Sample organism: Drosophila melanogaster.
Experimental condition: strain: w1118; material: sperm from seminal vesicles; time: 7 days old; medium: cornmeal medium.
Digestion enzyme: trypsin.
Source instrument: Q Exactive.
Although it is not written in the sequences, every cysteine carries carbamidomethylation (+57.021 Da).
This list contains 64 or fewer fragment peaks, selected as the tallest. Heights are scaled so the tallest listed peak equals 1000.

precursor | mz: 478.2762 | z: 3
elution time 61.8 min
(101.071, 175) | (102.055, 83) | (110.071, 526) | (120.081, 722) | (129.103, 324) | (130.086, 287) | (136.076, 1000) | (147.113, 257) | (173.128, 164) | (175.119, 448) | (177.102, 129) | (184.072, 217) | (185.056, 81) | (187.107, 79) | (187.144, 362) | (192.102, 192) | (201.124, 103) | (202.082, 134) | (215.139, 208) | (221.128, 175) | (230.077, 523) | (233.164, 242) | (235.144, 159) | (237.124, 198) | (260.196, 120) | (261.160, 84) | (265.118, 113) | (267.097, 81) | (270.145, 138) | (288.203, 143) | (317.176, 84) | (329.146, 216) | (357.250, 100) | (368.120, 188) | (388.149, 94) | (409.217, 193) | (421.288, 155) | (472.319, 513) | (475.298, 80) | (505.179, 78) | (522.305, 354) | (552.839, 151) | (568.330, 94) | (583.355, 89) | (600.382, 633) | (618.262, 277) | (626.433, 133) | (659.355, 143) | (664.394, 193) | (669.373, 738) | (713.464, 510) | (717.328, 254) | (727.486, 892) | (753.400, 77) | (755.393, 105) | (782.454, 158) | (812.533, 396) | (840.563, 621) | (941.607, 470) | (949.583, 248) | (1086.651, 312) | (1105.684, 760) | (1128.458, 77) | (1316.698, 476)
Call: NDVYTITLRPLK
Reliability: confident
Mods: none; Formula: C65H109N17O19; Share of listed intensity explained: 32%; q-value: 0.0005; Neutral mass: 1431.807 Da
Matched peaks:
(101.071, 175) <none> | (102.055, 83) <none> | (110.071, 526) <none> | (120.081, 722) <none> | (129.103, 324) <y1-H2O+> | (130.086, 287) <y1-NH3+> | (136.076, 1000) <imm(Y)> | (147.113, 257) <y1+> | (173.128, 164) <none> | (175.119, 448) <none> | (177.102, 129) <none> | (184.072, 217) <none> | (185.056, 81) <none> | (187.107, 79) <none> | (187.144, 362) <none> | (192.102, 192) <none> | (201.124, 103) <none> | (202.082, 134) <a2+> | (215.139, 208) <none> | (221.128, 175) <none> | (230.077, 523) <b2+> | (233.164, 242) <none> | (235.144, 159) <none> | (237.124, 198) <none> | (260.196, 120) <y2+> | (261.160, 84) <none> | (265.118, 113) <none> | (267.097, 81) <none> | (270.145, 138) <none> | (288.203, 143) <none> | (317.176, 84) <none> | (329.146, 216) <b3+> | (357.250, 100) <y3+> | (368.120, 188) <none> | (388.149, 94) <none> | (409.217, 193) <none> | (421.288, 155) <none> | (472.319, 513) <none> | (475.298, 80) <none> | (505.179, 78) <none> | (522.305, 354) <none> | (552.839, 151) <y9++> | (568.330, 94) <none> | (583.355, 89) <none> | (600.382, 633) <none> | (618.262, 277) <none> | (626.433, 133) <y5+> | (659.355, 143) <none> | (664.394, 193) <none> | (669.373, 738) <none> | (713.464, 510) <none> | (717.328, 254) <none> | (727.486, 892) <y6+> | (753.400, 77) <none> | (755.393, 105) <none> | (782.454, 158) <none> | (812.533, 396) <none> | (840.563, 621) <y7+> | (941.607, 470) <y8+> | (949.583, 248) <none> | (1086.651, 312) <y9-H2O+> | (1105.684, 760) <none> | (1128.458, 77) <none> | (1316.698, 476) <none>